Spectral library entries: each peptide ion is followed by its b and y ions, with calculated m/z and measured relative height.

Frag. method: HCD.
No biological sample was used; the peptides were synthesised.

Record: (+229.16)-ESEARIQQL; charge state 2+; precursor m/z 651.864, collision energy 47
132.102 14 y1
260.160 8 y2
359.213 54 b1
388.219 5 y3
401.716 30 b5²⁺
446.245 38 b2
522.288 5 b7²⁺
575.287 100 b3
646.325 47 b4
657.404 5 y5
728.441 32 y6
802.426 2 b5
857.484 4 y7
915.510 3 b6
944.516 19 y8

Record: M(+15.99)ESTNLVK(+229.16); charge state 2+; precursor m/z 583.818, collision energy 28
277.085 47 b2
364.117 17 b3
376.276 83 y1
465.165 5 b4
475.344 100 y2
579.208 8 b5
588.428 34 y3
692.292 19 b6
702.471 31 y4
791.360 5 b7
803.519 26 y5
890.551 33 y6
1019.593 3 y7

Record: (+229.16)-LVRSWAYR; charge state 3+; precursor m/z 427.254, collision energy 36
175.119 100 y1
299.716 21 b3²⁺
338.182 22 y2
343.254 54 b1
409.219 62 y3
419.720 4 y6²⁺
436.271 15 b5²⁺
442.323 27 b2
469.254 18 y7²⁺
471.790 31 b6²⁺
553.321 26 b7²⁺
595.299 33 y4
682.331 45 y5
942.572 5 b6

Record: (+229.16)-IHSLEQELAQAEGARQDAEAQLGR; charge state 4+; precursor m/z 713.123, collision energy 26
232.140 1 y2
240.660 1 b2²⁺
284.176 5 b3²⁺
340.718 7 b4²⁺
343.254 1 b1
345.224 1 y3
405.240 25 b5²⁺
469.269 33 b6²⁺
473.283 1 y4
480.313 5 b2
533.790 100 b7²⁺
533.933 3 y15³⁺
544.320 4 y5
557.612 1 y16³⁺
567.345 5 b3
572.297 3 y10²⁺
590.332 53 b8²⁺
595.306 2 y17³⁺
607.815 2 y11²⁺
621.669 1 b15³⁺
625.851 29 b9²⁺
636.326 15 y12²⁺
673.363 2 y6
680.429 7 b4
681.007 3 y19³⁺
689.880 14 b10²⁺
700.847 27 y13²⁺
702.697 2 b17³⁺
724.021 1 y20³⁺
725.399 9 b11²⁺
736.366 41 y14²⁺
744.400 3 y7
789.920 3 b12²⁺
800.395 43 y15²⁺
809.472 9 b5
835.914 60 y16²⁺
836.413 47 y23³⁺
892.456 26 y17²⁺
937.530 2 b6
956.977 14 y18²⁺
1021.006 9 y19²⁺
1066.573 2 b7
1085.528 5 y20²⁺
1179.657 1 b8
1250.694 1 b9